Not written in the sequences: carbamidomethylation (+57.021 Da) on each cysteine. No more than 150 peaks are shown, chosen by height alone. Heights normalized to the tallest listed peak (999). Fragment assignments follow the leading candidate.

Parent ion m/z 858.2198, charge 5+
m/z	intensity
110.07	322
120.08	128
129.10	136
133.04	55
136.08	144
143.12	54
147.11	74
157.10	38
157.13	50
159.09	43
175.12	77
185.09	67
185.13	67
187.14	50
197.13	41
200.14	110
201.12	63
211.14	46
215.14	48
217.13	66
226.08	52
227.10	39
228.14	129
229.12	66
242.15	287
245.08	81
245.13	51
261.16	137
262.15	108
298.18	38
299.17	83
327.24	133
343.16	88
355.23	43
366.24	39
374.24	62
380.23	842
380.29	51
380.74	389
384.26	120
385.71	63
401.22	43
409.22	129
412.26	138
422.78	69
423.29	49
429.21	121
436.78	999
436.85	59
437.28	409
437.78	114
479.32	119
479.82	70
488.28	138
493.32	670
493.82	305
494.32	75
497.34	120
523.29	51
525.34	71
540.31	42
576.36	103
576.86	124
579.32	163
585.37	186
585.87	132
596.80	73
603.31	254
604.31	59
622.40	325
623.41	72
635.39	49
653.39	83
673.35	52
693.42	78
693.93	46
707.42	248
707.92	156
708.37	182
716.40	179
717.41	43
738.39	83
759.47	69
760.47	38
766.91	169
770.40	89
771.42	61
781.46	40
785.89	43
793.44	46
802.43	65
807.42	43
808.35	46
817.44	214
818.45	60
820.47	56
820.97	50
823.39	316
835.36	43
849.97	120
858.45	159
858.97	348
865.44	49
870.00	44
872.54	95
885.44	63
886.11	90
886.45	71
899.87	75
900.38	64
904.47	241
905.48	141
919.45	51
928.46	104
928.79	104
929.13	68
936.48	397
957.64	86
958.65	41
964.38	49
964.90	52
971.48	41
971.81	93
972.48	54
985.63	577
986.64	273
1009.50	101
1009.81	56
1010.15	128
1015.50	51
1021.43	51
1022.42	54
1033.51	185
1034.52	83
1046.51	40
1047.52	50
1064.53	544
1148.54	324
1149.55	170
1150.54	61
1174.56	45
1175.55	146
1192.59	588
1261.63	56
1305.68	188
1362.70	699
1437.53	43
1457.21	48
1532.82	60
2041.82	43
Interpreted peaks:
147.11	y1
261.16	y2
374.24	y3
488.28	y4
603.31	y5
716.40	y6
817.44	y7
409.22	y7^2
904.47	y8
1033.51	y9
1148.54	y10
1261.63	y11
622.40	b6
759.47	b7
380.23	b7^2
872.54	b8
436.78	b8^2
985.63	b9
493.32	b9^2
585.37	b11^2
707.42	b13^2
820.47	b15^2
870.00	b16^2
885.44	b23^3
928.46	b24^3
971.48	b25^3
1009.50	b26^3
129.10	y1-H2O
1015.50	y9-H2O
576.36	b11-H2O^2
957.64	a9
157.10	GV internal
185.09	PS internal
187.14	TI-CO internal
197.13	VP internal
200.14	NL-CO internal
201.12	EV-CO internal
211.14	IP internal
215.14	TI internal
217.13	PF-CO internal
227.10	PE internal
228.14	NL internal
229.12	EV internal
245.08	DE internal
245.13	PF internal
298.18	IPS internal
343.16	NLD internal
429.21	PSPF internal
110.07	imm. H
120.08	imm. F
159.09	imm. W
380.74	b7^2 13C
437.28	b8^2 13C
437.78	b8^2 13C2
493.82	b9^2 13C
494.32	b9^2 13C2
576.86	b11-H2O^2 13C
585.87	b11^2 13C
604.31	y5 13C
623.41	b6 13C
707.92	b13^2 13C
760.47	b7 13C
818.45	y7 13C
820.97	b15^2 13C
905.48	y8 13C
928.79	b24^3 13C
958.65	a9 13C
971.81	b25^3 13C
986.64	b9 13C
1034.52	y9 13C
1149.55	y10 13C
ID: RGVPVLHLIPSPFPEVWHTM[+15.9949]DDNEENLDESTIDNLNK, 99%
Elemental formula: C188H288N50O63S | Calculated mass: 4286.0590 Da | Error: +0.8 ppm | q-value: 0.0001 | Order not fixed by the main ion series: R1-L6, P10-S11, P12-F13, P14-E15, W17-N23
Probably mixed in: LAGLGLQQLDEGLFSR, 2+, precursor 858.97. Ions: y1 175.12, b2 185.13, b3 242.15, y2 262.15, b4 355.23, b5 412.26, b6 525.34, y5 579.32, b7 653.39, y6 708.37, b8 781.46, y7 823.39, y8 936.48, y9 1064.53, y10 1192.59, y11 1305.68, y12 1362.70

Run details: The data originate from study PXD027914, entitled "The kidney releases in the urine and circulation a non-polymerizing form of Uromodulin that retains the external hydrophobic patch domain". Sample from Homo sapiens. The sample: material: urine; method: Orbitrap Exploris 480, FAIMS 3 compensation voltages, 180 min gradient. Digestion: trypsin. Fragmentation mode: HCD.